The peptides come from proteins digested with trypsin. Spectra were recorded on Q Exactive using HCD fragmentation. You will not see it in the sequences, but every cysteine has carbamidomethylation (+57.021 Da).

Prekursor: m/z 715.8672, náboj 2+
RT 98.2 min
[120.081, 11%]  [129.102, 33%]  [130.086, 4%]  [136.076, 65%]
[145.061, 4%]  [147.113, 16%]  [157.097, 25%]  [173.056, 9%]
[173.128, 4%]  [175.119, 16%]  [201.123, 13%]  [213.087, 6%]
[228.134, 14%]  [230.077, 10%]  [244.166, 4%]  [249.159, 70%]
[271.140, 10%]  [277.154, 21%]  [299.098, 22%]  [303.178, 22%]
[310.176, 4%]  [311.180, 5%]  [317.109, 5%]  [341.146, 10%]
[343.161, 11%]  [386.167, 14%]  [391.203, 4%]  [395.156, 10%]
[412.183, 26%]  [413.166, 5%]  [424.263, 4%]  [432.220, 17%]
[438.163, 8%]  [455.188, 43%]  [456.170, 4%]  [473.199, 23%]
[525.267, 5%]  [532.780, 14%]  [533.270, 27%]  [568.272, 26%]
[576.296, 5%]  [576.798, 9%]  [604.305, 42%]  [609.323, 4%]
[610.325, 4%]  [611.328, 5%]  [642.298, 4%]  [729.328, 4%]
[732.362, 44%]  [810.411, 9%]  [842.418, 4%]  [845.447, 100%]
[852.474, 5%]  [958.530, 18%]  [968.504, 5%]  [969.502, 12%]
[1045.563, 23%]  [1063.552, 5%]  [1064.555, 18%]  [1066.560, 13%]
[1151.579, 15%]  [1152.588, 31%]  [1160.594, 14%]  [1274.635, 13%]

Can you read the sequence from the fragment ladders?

The precursor's neutral mass is 1429.720 Da, given m/z 715.8672 and charge 2+.

Start at 19.018 (water plus a proton) and follow the y series from the C-terminus:
y1 175.119: +156.101 = R
y2 303.178: +128.059 = Q
y3 432.220: +129.042 = E
y4 533.270: +101.050 = T
y5 604.305: +71.035 = A
y6 732.362: +128.057 = Q
y7 845.447: +113.085 = L/I
y8 958.530: +113.083 = L/I
y9 1045.563: +87.033 = S
y10 1160.594: +115.031 = D
y11 1274.635: +114.041 = N
From the last y ion to the whole peptide (MH+): 156.09 = a gap that fits R, or G + V (order open)

From the N-terminus, the b series, with one proton (1.007) as its origin:
b 157.097: +156.090 = a gap that fits R, or G + V (order open)
b 271.140: +114.043 = N
b 386.167: +115.027 = D
b 473.199: +87.032 = S

So far the sequence reads {156.090}NDSLLQATEQR, with masses in place of the unread parts. Read L as L or I.

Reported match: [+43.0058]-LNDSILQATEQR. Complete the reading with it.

Gap 156.090 -> [+43.0058]-L (156.090)
The whole peptide comes to 1429.716 Da, against 1429.720 measured.

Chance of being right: 90%
Fragment assignments:
m/z 845.447: y_7
m/z 732.362: y_6
m/z 455.188: b_4-H2O
m/z 604.305: y_5
m/z 129.102: a_1
m/z 533.270: y_4
m/z 568.272: b_5-H2O
m/z 157.097: b_1
m/z 473.199: b_4
m/z 1045.563: y_9
m/z 303.178: y_2
m/z 299.098: internal-NDS-H2O
m/z 958.530: y_8
m/z 432.220: y_3
m/z 175.119: y_1
m/z 386.167: b_3
m/z 1160.594: y_10
m/z 201.123: internal-SI
m/z 1274.635: y_11
m/z 271.140: b_2
m/z 230.077: internal-ND
m/z 317.109: internal-NDS
m/z 173.128: internal-SI-CO
m/z 456.170: b_4-NH3